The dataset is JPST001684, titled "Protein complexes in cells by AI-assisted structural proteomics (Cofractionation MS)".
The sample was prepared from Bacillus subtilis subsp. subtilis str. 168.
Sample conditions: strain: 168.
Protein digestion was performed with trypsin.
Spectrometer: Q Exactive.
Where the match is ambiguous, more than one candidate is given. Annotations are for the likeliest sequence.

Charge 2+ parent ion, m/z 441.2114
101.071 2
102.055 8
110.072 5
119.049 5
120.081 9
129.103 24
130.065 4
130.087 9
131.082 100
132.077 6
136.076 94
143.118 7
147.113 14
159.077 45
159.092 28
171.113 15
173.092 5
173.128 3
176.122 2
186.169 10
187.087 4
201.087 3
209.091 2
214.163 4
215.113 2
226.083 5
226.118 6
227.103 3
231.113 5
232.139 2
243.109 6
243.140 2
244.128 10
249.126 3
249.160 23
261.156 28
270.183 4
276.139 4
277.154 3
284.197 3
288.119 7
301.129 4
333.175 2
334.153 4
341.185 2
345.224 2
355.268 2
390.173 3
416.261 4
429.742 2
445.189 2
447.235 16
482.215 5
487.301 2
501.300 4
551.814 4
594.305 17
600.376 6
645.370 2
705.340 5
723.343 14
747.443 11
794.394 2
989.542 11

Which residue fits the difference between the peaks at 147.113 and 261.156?
Difference 114.043, in line with asparagine (N) (residue mass 114.043).

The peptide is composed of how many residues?
Its length is 7 residues.

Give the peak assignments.
imm E at 102.055 | imm F at 120.081 | y1-18 at 129.103 | y1-17 at 130.087 | a2 at 131.082 | y1 at 147.113 | b2 at 159.077 | imm W at 159.092 | int AE-28 at 173.092 | int AE at 201.087 | y2-17 at 244.128 | y2 at 261.156 | b3 at 288.119 | int WN at 301.129 | int FW at 334.153 | y3 at 447.235 | y4 at 594.305 | y5-18 at 705.340 | y5 at 723.343

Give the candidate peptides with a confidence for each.
SAEFWNK - firm

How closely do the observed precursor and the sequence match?
Expected m/z 441.2112; deviation +0.4 ppm.

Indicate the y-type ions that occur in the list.
y1, y2, y3, y4 and y5.

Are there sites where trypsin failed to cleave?
No missed sites.